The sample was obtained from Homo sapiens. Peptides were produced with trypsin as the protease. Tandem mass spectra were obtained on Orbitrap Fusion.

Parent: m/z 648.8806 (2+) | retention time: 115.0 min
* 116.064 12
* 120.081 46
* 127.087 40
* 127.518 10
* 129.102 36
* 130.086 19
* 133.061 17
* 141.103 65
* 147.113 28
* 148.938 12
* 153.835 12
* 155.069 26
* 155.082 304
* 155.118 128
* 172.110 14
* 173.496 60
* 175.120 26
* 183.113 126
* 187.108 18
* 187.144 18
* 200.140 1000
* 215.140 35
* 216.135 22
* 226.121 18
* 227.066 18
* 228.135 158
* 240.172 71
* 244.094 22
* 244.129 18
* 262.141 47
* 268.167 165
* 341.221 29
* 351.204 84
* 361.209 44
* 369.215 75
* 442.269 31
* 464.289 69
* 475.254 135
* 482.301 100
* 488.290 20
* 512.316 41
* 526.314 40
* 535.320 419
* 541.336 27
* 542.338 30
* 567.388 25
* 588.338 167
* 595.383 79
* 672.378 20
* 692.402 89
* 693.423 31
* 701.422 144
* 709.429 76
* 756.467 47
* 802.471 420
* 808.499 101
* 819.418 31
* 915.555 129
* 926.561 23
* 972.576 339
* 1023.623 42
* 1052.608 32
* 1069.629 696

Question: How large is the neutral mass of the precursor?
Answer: Subtract 1.00728 from the m/z and multiply the result by 2: 1295.747 Da.

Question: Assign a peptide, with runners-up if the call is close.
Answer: {"NIPGITLLNVS(fo)K": "90%"}

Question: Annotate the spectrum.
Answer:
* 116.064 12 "?"
* 120.081 46 "?"
* 127.087 40 "PG-CO internal"
* 127.518 10 "?"
* 129.102 36 "y1-H2O"
* 130.086 19 "y1-NH3"
* 133.061 17 "?"
* 141.103 65 "?"
* 147.113 28 "y1"
* 148.938 12 "?"
* 153.835 12 "?"
* 155.069 26 "?"
* 155.082 304 "PG internal"
* 155.118 128 "?"
* 172.110 14 "?"
* 173.496 60 "?"
* 175.120 26 "?"
* 183.113 126 "?"
* 187.108 18 "?"
* 187.144 18 "IT-CO internal"
* 200.140 1000 "a2"
* 215.140 35 "IT internal"
* 216.135 22 "?"
* 226.121 18 "?"
* 227.066 18 "?"
* 228.135 158 "b2"
* 240.172 71 "?"
* 244.094 22 "?"
* 244.129 18 "y2-H2O"
* 262.141 47 "y2"
* 268.167 165 "IPG internal"
* 341.221 29 "LLN internal"
* 351.204 84 "?"
* 361.209 44 "y3"
* 369.215 75 "PGIT internal"
* 442.269 31 "TLLN internal"
* 464.289 69 "?"
* 475.254 135 "y4"
* 482.301 100 "PGITL internal"
* 488.290 20 "?"
* 512.316 41 "?"
* 526.314 40 "y10-H2O 2+"
* 535.320 419 "y10 2+"
* 541.336 27 "?"
* 542.338 30 "?"
* 567.388 25 "?"
* 588.338 167 "y5"
* 595.383 79 "PGITLL internal"
* 672.378 20 "?"
* 692.402 89 "b7-NH3"
* 693.423 31 "?"
* 701.422 144 "y6"
* 709.429 76 "b7"
* 756.467 47 "?"
* 802.471 420 "y7"
* 808.499 101 "?"
* 819.418 31 "?"
* 915.555 129 "y8"
* 926.561 23 "?"
* 972.576 339 "y9"
* 1023.623 42 "?"
* 1052.608 32 "y10-NH3"
* 1069.629 696 "y10"